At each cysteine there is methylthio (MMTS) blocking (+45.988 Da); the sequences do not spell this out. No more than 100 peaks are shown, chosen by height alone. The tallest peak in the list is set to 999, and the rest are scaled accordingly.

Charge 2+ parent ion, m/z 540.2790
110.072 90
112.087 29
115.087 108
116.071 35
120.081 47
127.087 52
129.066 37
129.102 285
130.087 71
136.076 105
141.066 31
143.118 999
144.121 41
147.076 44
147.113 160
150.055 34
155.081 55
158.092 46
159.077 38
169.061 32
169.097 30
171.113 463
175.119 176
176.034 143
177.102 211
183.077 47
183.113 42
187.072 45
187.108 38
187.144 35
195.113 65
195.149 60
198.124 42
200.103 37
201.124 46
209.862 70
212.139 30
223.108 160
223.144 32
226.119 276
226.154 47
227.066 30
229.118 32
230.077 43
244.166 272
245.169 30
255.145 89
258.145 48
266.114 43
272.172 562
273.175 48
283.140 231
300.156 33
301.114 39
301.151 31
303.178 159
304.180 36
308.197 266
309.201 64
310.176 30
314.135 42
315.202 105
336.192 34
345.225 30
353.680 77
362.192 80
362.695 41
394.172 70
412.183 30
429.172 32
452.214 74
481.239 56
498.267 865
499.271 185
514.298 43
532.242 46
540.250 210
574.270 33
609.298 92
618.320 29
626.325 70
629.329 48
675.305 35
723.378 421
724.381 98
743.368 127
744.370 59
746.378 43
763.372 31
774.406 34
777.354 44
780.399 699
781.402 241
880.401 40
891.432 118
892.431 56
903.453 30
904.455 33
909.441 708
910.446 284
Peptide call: AVEGPQPEPR
Probability: 0.99
PTMs: none | Elemental formula: C46H74N14O16 | Bond coverage: 7 of 9 | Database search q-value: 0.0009 | Measured neutral mass: 1078.543 Da | Specificity: one end was not made by the enzyme
Assignments: 112.087: imm R-NH3, 127.087: int GP-CO, 143.118: a2, 144.121: a2 iso1, 155.081: int GP, 158.092: y1-NH3, 159.077: int EG-CO, 169.061: int EG-H2O, 171.113: b2, 175.119: y1, 187.072: int EG, 198.124: int PQ-CO, 201.124: int VE-CO, 226.119: int PQ, 229.118: int VE, 255.145: y2-NH3, 272.172: y2, 273.175: y2 iso1, 283.140: int GPQ, 300.156: b3, 353.680: y6-NH3++, 362.192: y6++, 362.695: y6++ iso1, 412.183: int EGPQ, 452.214: int PQPE, 481.239: y4-NH3, 498.267: y4, 499.271: y4 iso1, 609.298: y5-NH3, 626.325: y5, 723.378: y6, 724.381: y6 iso1, 763.372: y7-NH3, 780.399: y7, 781.402: y7 iso1, 891.432: y8-H2O, 892.431: y8-H2O iso1, 909.441: y8, 910.446: y8 iso1

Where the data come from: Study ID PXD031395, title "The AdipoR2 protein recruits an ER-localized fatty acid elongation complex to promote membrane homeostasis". The study covers Caenorhabditis elegans and Homo sapiens. Experimental condition: strain: HEK293; material: cells; extract: anti-HA immunoprecipitate; method: Q Exactive HF, HCD. The digesting enzyme was trypsin. Dissociation method: HCD.